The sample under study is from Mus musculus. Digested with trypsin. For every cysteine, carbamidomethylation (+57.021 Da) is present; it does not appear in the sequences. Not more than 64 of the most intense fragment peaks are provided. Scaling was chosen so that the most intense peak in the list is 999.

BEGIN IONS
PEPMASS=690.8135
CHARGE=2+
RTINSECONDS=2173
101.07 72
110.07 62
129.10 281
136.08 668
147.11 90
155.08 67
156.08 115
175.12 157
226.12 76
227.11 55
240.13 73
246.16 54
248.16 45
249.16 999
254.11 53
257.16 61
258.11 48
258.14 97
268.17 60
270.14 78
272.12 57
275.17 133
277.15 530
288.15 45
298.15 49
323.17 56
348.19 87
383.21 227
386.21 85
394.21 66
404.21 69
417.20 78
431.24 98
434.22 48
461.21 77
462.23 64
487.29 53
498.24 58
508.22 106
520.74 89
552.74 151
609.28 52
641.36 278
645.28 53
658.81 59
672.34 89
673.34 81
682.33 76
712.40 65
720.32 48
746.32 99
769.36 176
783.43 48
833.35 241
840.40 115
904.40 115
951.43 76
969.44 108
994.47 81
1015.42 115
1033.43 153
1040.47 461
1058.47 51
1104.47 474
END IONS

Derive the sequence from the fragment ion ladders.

Since the precursor at m/z 690.8135 has charge 2+, its neutral mass is 1379.612 Da.

y ladder, read from the C-terminal end, beginning with water plus a proton (19.018):
y1 175.12: +156.10 = R
y2 246.16: +71.04 = A
y3 383.21: +137.05 = H
y4 498.24: +115.03 = D
y5 645.28: +147.04 = M(+15.99)
y6 746.32: +101.04 = T
y7 833.35: +87.03 = S
y8 904.40: +71.05 = A
y9 1033.43: +129.03 = a gap consistent with E
y10 1104.47: +71.04 = A
From the end of the y ladder to the whole peptide (MH+): 276.15 = a gap that may be L/I + Y (this step gives no order)

b series, reading in from the N-terminus, initial value a proton (1.007):
b2 277.15: +276.14 = a gap that may be L/I + Y (this step gives no order)
b3 348.19: +71.04 = A

The steps fix {276.14}A{129.03}ASTM(+15.99)DHAR, where a mass stands for residues that they leave open.

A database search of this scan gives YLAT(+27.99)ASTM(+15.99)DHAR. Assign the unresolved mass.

The gap of 276.14 is YL, calculated 276.147.
The gap of 129.03 is T(+27.99), calculated 129.043.
Calculated mass 1379.614 Da; observed 1379.612 Da.

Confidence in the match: 90%
Marked peaks: 249.16 [a2] | 136.08 [imm(Y)] | 277.15 [b2] | 1104.47 [y10] | 1040.47 [y10-CH4SO] | 833.35 [y7] | 383.21 [y3] | 769.36 [y7-CH4SO] | 175.12 [y1] | 1033.43 [y9] | 552.74 [y10++] | 840.40 [y8-CH4SO] | 1015.42 [y9-H2O] | 904.40 [y8] | 969.44 [y9-CH4SO] | 508.22 [y9-H2O++] | 746.32 [y6] | 520.74 [y10-CH4SO++] | 348.19 [b3] | 682.33 [y6-CH4SO] | 110.07 [imm(H)] | 658.81 [p-CH4SO++] | 498.24 [y4] | 272.12 [int. AT(+27.99)A] | 246.16 [y2] | 645.28 [y5] | 254.11 [int. AT(+27.99)A-H2O] | 609.28 [y11++]